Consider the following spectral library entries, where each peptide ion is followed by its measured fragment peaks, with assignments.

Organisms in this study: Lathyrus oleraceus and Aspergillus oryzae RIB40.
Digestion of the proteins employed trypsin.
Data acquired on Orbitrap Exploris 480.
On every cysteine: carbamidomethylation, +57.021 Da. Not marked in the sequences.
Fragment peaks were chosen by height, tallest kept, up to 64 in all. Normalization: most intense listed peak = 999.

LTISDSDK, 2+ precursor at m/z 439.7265
120.081/119
126.369/83
129.103/286 [y1-H2O]
130.086/92 [y1-NH3]
136.076/107
142.123/225
147.114/203 [y1]
152.107/107
157.062/97
185.090/81
187.144/680 [a2]
197.129/127 [b2-H2O]
203.066/95 [int. SD]
213.123/148
215.140/313 [b2]
262.140/90 [y2]
322.189/134
349.172/320 [y3]
383.189/87 [y7++]
399.709/71
464.199/200 [y4]
507.669/79
534.259/88
551.231/759 [y5]
608.559/83
619.244/76
664.318/999 [y6]
765.360/706 [y7]
Reliability: 0.99

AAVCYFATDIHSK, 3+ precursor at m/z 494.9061
120.081/982 [imm F]
130.087/299 [y1-NH3]
133.044/343 [imm C(cam)]
136.076/819 [imm Y]
136.825/134
140.071/136
143.082/414 [b2]
143.118/288
173.131/178
201.124/160
209.140/127
213.124/480
251.067/199
257.190/156
260.107/400 [int. VC]
269.190/999
281.115/457
283.143/264
287.201/652
296.107/579 [int. CY-CO]
297.189/163
315.196/185
324.103/320 [int. CY]
333.208/190
371.205/359 [y3]
484.286/358 [y4]
700.363/477 [y6]
771.405/502 [y7]
827.221/147
918.469/552 [y8]
1081.546/296
Reliability: 0.99

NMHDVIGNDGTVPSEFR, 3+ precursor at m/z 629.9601
121.440/33
136.077/43
175.119/52 [y1]
216.222/42
265.727/37
318.161/227 [y5++]
322.189/104 [y2]
498.178/77 [b4]
538.265/119 [y4]
554.748/44
597.247/179 [b5]
618.303/56
635.317/999 [y5]
710.332/137 [b6]
734.386/131 [y6]
767.351/72 [b7]
881.422/42
892.432/63
1119.455/69
1136.499/111
1137.466/39 [b11-NH3]
1154.507/48
Reliability: 0.99